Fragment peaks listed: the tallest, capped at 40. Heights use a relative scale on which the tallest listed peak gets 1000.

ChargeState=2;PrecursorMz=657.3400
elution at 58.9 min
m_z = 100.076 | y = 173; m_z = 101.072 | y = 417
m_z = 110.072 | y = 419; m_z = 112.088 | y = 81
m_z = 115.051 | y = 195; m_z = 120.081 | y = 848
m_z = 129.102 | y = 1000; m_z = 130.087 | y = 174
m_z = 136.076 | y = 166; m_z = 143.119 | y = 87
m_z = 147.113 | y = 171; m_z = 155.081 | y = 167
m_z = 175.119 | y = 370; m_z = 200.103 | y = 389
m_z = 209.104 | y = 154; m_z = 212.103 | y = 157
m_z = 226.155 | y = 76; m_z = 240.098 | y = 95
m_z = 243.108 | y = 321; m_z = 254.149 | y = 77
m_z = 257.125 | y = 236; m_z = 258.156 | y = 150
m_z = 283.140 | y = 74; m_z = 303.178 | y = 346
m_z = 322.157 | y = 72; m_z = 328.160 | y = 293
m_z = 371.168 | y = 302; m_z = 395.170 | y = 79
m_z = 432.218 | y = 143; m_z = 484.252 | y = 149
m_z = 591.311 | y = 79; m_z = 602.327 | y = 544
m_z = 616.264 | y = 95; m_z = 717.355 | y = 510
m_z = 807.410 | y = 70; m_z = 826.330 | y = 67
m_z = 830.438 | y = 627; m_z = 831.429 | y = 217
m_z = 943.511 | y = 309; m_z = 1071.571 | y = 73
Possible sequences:
1) [Carbamyl]-AQQLLDAVEQR (probable)
PTMs: carbamylation on the N-terminus | Error: -6.1 ppm | Taxon: Homo sapiens | Stretches of unproven order: A7-V8
Marked peaks: 175.119 -> y1 | 303.178 -> y2 | 432.218 -> y3 | 602.327 -> y5 | 717.355 -> y6 | 830.438 -> y7 | 1071.571 -> y9 | 115.051 -> b1 | 243.108 -> b2 | 371.168 -> b3 | 484.252 -> b4 | 101.072 -> imm(Q) | 112.088 -> imm(R-NH3)

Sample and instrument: The material is from Homo sapiens. Recorded for this sample: material: lung tissue; clinical group: lung squamous cell carcinoma tumor; method: label-free LC-MS/MS, Q Exactive, basic reversed-phase fractionation; fraction: bRPLC fraction 01. The digest was prepared with trypsin. The fragmentation method was HCD.